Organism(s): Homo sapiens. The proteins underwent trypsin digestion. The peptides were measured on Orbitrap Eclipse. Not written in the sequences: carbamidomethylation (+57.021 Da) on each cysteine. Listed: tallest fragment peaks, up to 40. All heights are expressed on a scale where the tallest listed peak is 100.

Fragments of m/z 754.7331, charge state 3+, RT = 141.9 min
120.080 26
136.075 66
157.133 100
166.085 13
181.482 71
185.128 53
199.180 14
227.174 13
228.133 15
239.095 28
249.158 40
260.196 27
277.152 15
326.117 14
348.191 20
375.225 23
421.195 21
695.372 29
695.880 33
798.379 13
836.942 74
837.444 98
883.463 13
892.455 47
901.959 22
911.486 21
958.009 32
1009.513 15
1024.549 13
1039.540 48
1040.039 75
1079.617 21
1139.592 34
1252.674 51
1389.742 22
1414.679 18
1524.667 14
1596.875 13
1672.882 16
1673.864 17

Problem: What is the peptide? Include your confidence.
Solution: AIYLEPWHLDIFEFLDLK (99%)

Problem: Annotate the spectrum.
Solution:
| m/z | ion |
|---|---|
| 157.133 | a2 |
| 837.444 | y13++ 13C |
| 1040.039 | y16++ 13C |
| 836.942 | y13++ |
| 136.075 | Imm-Y |
| 185.128 | b2 |
| 1252.674 | y10 |
| 1039.540 | y16++ |
| 892.455 | y14-H2O++ |
| 249.158 | int. IY-CO |
| 1139.592 | y9 |
| 695.880 | y11++ 13C |
| 958.009 | y15++ |
| 695.372 | y11++ |
| 260.196 | y2 |
| 120.080 | Imm-F |
| 375.225 | y3 |
| 1389.742 | y11 |
| 911.486 | y7 |
| 421.195 | int. PWH |
| 348.191 | b3 |
| 1672.882 | y13 |
| 277.152 | int. IY |

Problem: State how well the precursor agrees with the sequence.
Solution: Using the theoretical m/z of 754.7330, one obtains an error of +0.1 ppm.

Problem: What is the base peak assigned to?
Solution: The peak at m/z 157.133 is the ion a2, which here means the first 2 residues (AI), charge 1+, minus CO.

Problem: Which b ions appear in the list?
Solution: b2 and b3.